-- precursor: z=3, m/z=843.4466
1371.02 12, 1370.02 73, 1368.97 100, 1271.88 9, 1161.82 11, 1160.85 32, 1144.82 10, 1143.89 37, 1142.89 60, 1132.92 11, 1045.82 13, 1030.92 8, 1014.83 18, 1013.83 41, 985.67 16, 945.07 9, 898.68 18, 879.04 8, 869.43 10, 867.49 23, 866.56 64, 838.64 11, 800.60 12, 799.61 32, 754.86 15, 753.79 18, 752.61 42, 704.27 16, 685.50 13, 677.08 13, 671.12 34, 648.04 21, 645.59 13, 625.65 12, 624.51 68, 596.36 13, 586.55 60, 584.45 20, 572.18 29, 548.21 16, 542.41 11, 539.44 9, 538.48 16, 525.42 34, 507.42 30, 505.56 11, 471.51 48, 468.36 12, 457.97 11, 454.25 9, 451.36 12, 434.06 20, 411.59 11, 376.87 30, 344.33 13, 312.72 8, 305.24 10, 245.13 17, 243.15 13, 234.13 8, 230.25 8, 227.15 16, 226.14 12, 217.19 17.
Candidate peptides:
1) (+304.21)-YGVQNFFPEPFVNTLPQAR	very high
Modified residues: a TMTpro tag on the N-terminus | Elemental formula: C113[13C]7H175N27[15N]2O31 | Mass error: -0.2 ppm | From protein: Eomesodermin homolog (Eomes, O54839) | Residues: 491-509 | Taxon: Mus musculus | Order not fixed by the main ion series: P16-R19
Annotation: 312.72 (b3²⁺) | 468.36 (b1) | 471.51 (y4) | 507.42 (b2-H2O or b6²⁺) | 525.42 (b2) | 572.18 (y10²⁺) | 584.45 (y5) | 624.51 (b3) | 625.65 (b3 isotope) | 685.50 (y6) | 752.61 (b4) | 753.79 (b4 isotope) | 799.61 (y7) | 800.60 (y7 isotope) | 838.64 (a5) | 866.56 (b5) | 867.49 (b5 isotope) | 898.68 (y8) | 985.67 (a6) | 1013.83 (b6) | 1014.83 (b6 isotope) | 1045.82 (y9) | 1142.89 (y10) | 1143.89 (y10 isotope) | 1160.85 (b7) | 1161.82 (b7 isotope) | 1271.88 (y11) | 1368.97 (y12) | 1370.02 (y12 isotope)

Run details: Sample source (organism): Mus musculus. Conditions of this sample: material: cerebellum; tmt mix: wild type and Fmr1 knockout. Peptides were generated by digestion with trypsin. How were the spectra acquired? On Orbitrap Eclipse, using HCD. Fragment m/z values are accurate only to about 0.5.